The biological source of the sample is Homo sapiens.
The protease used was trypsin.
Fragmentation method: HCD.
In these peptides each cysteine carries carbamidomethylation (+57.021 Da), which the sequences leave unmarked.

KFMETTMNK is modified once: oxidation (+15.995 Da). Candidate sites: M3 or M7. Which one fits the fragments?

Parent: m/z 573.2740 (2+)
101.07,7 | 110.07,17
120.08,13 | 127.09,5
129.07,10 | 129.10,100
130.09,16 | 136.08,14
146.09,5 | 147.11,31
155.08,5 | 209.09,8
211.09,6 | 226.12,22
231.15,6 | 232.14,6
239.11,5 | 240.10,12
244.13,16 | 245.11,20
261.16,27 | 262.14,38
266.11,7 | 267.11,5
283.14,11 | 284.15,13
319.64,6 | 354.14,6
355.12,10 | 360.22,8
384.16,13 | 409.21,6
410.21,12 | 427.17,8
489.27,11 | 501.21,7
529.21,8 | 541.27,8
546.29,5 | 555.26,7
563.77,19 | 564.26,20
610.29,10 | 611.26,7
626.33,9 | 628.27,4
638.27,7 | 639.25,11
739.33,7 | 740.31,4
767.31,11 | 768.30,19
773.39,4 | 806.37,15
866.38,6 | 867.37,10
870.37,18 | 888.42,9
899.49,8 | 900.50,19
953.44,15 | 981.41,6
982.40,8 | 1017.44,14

The modification is placed on M7, which gives KFMETTM(ox)NK. M7 fits y5 at 610.29 and y6 at 739.33; the alternative, M3, fails to.

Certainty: 95%
Assignments: y1-H2O (129.10) | y1 (147.11) | y2 (261.16) | precursor-H2O^2+ (564.26) | y7 (870.37) | y2-NH3 (244.13) | y1-NH3 (130.09) | y8-CH4SO (953.44) | y7-CH4SO (806.37) | y8 (1017.44) | imm F (120.08) | y5 (610.29) | b7-H2O (867.37) | precursor-CH4SO^2+ (541.27) | b8-NH3 (982.40) | y6 (739.33) | b8-H2O (981.41) | y5-CH4SO (546.29)
Likely also present: QQDFHEVNK (2+, m/z 572.77): y3 (360.22) | y4 (489.27) | y5 (626.33) | y6 (773.39) | y7 (888.42)